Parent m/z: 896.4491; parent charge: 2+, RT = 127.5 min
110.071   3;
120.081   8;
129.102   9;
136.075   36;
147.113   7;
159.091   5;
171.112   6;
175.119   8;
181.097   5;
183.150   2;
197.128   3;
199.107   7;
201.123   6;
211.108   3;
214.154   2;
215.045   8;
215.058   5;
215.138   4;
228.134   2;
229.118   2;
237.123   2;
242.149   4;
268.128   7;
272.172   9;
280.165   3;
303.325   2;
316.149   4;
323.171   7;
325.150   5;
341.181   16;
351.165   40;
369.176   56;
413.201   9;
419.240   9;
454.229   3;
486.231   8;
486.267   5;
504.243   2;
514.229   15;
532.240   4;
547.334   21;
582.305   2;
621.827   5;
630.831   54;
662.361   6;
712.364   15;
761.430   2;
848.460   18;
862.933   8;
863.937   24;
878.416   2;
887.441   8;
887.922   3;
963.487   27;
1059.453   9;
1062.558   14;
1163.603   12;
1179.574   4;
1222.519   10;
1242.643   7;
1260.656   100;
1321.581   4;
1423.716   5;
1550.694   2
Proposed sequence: LN(-17.03)GTYPTVDSVDKFPR (moderate)
Observed mass: 1790.884 Da
Marked peaks:
110.071   3 unassigned;
120.081   8 Imm-F;
129.102   9 unassigned;
136.075   36 Imm-Y;
147.113   7 unassigned;
159.091   5 unassigned;
171.112   6 int. PT-CO;
175.119   8 y(1);
181.097   5 int. PT-H2O;
183.150   2 unassigned;
197.128   3 unassigned;
199.107   7 int. PT;
201.123   6 int. TV;
211.108   3 b(2);
214.154   2 unassigned;
215.045   8 unassigned;
215.058   5 unassigned;
215.138   4 unassigned;
228.134   2 unassigned;
229.118   2 unassigned;
237.123   2 unassigned;
242.149   4 unassigned;
268.128   7 b(3);
272.172   9 y(2);
280.165   3 unassigned;
303.325   2 unassigned;
316.149   4 int. TVD;
323.171   7 unassigned;
325.150   5 unassigned;
341.181   16 a(4);
351.165   40 b(4)-H2O;
369.176   56 b(4);
413.201   9 int. PTVD;
419.240   9 y(3);
454.229   3 unassigned;
486.231   8 unassigned;
486.267   5 unassigned;
504.243   2 a(5);
514.229   15 b(5)-H2O;
532.240   4 b(5);
547.334   21 y(4);
582.305   2 y(10)(2+);
621.827   5 y(11)-H2O(2+);
630.831   54 y(11)(2+);
662.361   6 y(5);
712.364   15 y(12)(2+);
761.430   2 y(6);
848.460   18 y(7);
862.933   8 unassigned;
863.937   24 unassigned;
878.416   2 unassigned;
887.441   8 p-H2O(2+);
887.922   3 unassigned;
963.487   27 y(8);
1059.453   9 unassigned;
1062.558   14 y(9);
1163.603   12 y(10);
1179.574   4 unassigned;
1222.519   10 unassigned;
1242.643   7 y(11)-H2O;
1260.656   100 y(11);
1321.581   4 unassigned;
1423.716   5 y(12);
1550.694   2 unassigned

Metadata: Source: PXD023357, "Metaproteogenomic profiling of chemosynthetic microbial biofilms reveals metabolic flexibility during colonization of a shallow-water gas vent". Sample conditions: organism: microbial mat metagenome (Epsilon- and Gammaproteobacteria); material: filamentous microbial biofilm; setting: shallow-water marine gas vent, about 3 m depth; extract: total protein, Laemmli buffer and urea, in-gel trypsin digest; method: label-free nanoLC-MS/MS, C18, Q Exactive HF, data-dependent acquisition. The digestion used trypsin.